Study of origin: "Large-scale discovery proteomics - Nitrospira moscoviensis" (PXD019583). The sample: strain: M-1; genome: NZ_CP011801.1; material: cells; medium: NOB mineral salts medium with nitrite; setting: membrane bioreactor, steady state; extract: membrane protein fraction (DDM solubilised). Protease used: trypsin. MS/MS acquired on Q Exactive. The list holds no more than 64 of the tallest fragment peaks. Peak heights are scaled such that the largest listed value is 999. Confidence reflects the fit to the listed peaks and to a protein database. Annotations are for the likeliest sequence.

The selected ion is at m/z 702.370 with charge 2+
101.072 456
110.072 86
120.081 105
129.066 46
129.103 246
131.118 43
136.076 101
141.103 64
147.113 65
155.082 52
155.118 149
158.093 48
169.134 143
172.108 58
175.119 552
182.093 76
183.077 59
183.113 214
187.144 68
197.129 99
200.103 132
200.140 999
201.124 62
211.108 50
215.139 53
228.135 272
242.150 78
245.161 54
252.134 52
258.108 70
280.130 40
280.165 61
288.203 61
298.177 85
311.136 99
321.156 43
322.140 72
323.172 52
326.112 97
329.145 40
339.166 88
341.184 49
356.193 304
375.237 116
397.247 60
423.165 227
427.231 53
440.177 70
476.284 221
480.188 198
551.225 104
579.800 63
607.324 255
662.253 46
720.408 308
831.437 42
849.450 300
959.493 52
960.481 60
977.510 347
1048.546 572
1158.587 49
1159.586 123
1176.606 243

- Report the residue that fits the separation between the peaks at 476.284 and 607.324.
  They sit 131.040 apart, and that matches methionine (M) (residue mass 131.040).

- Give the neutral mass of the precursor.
  1402.725 Da, found by subtracting 1.00728 from the m/z and multiplying the difference by 2.

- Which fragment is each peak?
  101.072 imm. Q; 158.093 y1-NH3; 172.108 int(QA-CO); 175.119 y1; 183.113 int(SL-H2O); 200.103 int(QA); 200.140 a2; 201.124 int(SL); 211.108 b2-NH3; 228.135 b2; 242.150 int(LQ); 258.108 int(QE); 288.203 y2; 311.136 int(AQE-H2O); 329.145 int(AQE); 339.166 b3-NH3; 356.193 b3; 375.237 y3; 427.231 b4; 476.284 y4; 579.800 y10-H2O++; 607.324 y5; 720.408 y6; 831.437 y7-H2O; 849.450 y7; 959.493 y8-H2O; 960.481 y8-NH3; 977.510 y8; 1048.546 y9; 1158.587 y10-H2O; 1159.586 y10-NH3; 1176.606 y10

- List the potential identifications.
  NLQAQELMTSLR
Conf.: confident, 99%